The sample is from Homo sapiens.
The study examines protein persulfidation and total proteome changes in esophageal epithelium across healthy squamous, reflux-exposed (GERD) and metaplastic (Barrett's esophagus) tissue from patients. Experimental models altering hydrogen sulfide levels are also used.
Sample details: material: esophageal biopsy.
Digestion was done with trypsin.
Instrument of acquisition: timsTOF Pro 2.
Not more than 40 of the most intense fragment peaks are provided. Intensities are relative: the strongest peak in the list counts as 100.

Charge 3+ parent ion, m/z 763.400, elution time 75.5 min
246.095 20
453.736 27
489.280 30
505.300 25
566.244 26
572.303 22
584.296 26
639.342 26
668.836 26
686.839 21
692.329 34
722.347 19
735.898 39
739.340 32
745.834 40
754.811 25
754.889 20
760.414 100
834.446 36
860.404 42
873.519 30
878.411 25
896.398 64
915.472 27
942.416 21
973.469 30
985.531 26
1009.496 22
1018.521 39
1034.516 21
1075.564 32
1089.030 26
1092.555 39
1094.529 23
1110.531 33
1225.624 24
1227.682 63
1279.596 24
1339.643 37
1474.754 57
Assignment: AVQLM[+15.9949]QQVASNGATLPSALSASK
Est. probability: 60%
Competing matches: none
Observed mass: 2287.178 Da
Fragment annotation:
  505.300 y5
  760.414 y8
  873.519 y9
  985.531 b9